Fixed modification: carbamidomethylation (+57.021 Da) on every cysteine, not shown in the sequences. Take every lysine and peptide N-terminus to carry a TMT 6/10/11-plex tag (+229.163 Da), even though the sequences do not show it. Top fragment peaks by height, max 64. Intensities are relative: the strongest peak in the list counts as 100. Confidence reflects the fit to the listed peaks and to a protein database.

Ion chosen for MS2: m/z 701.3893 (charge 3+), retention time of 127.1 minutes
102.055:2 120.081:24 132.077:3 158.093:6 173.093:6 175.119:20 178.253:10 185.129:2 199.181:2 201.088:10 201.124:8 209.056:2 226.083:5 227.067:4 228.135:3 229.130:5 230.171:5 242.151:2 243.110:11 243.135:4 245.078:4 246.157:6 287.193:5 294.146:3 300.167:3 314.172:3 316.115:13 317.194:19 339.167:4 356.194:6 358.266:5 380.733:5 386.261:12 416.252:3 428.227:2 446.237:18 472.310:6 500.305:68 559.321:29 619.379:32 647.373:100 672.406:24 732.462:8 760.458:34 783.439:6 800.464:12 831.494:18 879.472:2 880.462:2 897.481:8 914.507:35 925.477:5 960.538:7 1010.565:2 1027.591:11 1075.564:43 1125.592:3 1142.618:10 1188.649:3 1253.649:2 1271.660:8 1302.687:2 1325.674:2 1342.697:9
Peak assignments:
647.373: b4
500.305: b3
1075.564: b8
914.507: y8
760.458: b5
619.379: a4
559.321: y5
672.406: y6
120.081: imm(F)
175.119: y1
317.194: y3
831.494: b6
446.237: y4
316.115: int AED
800.464: y7
386.261: b2
1027.591: y9
243.110: int NQ
1142.618: y10
201.088: int AE
1342.697: y12
1271.660: y11
732.462: a5
897.481: y8-NH3
960.538: b7
356.194: int INQ
246.157: y2
783.439: y7-NH3
158.093: y1-NH3
173.093: int AE-CO
472.310: a3
230.171: cleaved tag
229.130: y2-NH3
358.266: a2
287.193: b1
245.078: int ED
243.135: int IE
227.067: int ED-H2O
314.172: int IAE
300.167: y3-NH3
1188.649: b9
1125.592: y10-NH3
228.135: int IN
1325.674: y12-NH3
1253.649: y11-H2O
1302.687: b10
242.151: int QL
102.055: imm(E)
428.227: y4-H2O
1010.565: y9-NH3
185.129: int IA
Sequence: GVNFIAEDINQLIEAAR
ID confidence: high, 99%
PTMs: only the fixed ones | Calculated monoisotopic mass: 2101.1371 Da | Bonds covered: 16 of 16 | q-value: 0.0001 | Protein: AAA ATPase central domain protein (Dhaf_3309, B8G2H7) | Measured neutral mass: 2101.146 Da

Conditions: The analysed material came from Desulfitobacterium hafniense DCB-2. Recorded for this sample: strain: DCB-2; material: cells; extract: OFF-Gel peptide fraction; fraction: 01. Peptides were produced with trypsin as the protease. The mass spectrometer used was Orbitrap Fusion Lumos, with HCD as the fragmentation method.